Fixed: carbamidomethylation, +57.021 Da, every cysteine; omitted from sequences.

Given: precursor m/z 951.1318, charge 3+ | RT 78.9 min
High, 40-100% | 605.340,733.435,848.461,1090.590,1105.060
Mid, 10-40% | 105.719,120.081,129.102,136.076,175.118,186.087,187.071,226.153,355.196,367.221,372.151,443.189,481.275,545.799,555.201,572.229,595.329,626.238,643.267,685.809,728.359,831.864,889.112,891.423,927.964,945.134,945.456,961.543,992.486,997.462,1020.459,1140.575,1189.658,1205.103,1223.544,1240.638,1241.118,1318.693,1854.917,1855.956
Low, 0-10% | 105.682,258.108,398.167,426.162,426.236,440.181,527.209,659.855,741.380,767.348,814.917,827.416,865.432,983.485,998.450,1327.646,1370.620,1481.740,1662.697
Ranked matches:
#1 ADANAEAPKEPEFYEVELDKPYGLR (confident, 99%)
PTMs: none | Molecular formula: C128H191N31O43 | Monoisotopic mass: 2850.3712 Da | Mass error: +0.8 ppm | Intensity explained: 87% | Protein: Uncharacterized protein (AXG93_2278s1080, A0A176WG27) | Protein positions: 73-97 | Observed mass: 2850.374 Da | Cleavage: one end was not made by the enzyme | Residues whose order the peaks leave open: A1-D2, P8-K9, P11-E12, P21-L24
Peaks accounted for:
ion	m/z
imm. F	120.081
imm. Y	136.076
y(1)+	175.118
internal-AN	186.087
b(2)+	187.071
internal-PK	226.153
b(3)+	258.108
internal-PKE	355.196
y(6)++	367.221
b(4)+	372.151
b(5)-NH3+	426.162
internal-EAPK	426.236
internal-EFY	440.181
b(5)+	443.189
y(8)++	481.275
y(9)++	545.799
b(6)-NH3+	555.201
b(6)+	572.229
y(10)++	595.329
y(5)+	605.340
b(7)-NH3+	626.238
b(7)+	643.267
y(11)++	659.855
b(13)++	685.809
internal-PKEPEF	728.359
y(6)+	733.435
y(12)++	741.380
b(14)++	767.348
y(13)++	814.917
b(15)++	831.864
y(7)+	848.461
y(22)+++	865.432
y(23)+++	889.112
y(15)++	927.964
precursor-H2O+++	945.134
precursor-NH3+++	945.456
y(8)+	961.543
y(16)-H2O++	983.485
y(16)++	992.486
b(10)+	997.462
y(9)+	1090.590
y(18)++	1105.060
y(19)++	1140.575
y(10)+	1189.658
y(20)++	1205.103
b(12)+	1223.544
y(11)+	1318.693
b(13)+	1370.620
y(12)+	1481.740
y(15)+	1854.917

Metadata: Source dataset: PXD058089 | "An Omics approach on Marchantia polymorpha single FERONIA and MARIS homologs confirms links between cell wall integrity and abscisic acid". The biological material was derived from Marchantia polymorpha. Conditions of this sample: run type: fraction series; material: thallus with rhizoids; pooled conditions: Tak-1, Tak-2, Mpfer-1, Mpmri-1; extract: strong cation exchange fractionation; fraction: SCX fraction 8. Peptides were generated by digestion with trypsin. Recorded with HCD fragmentation (instrument: Q Exactive Plus).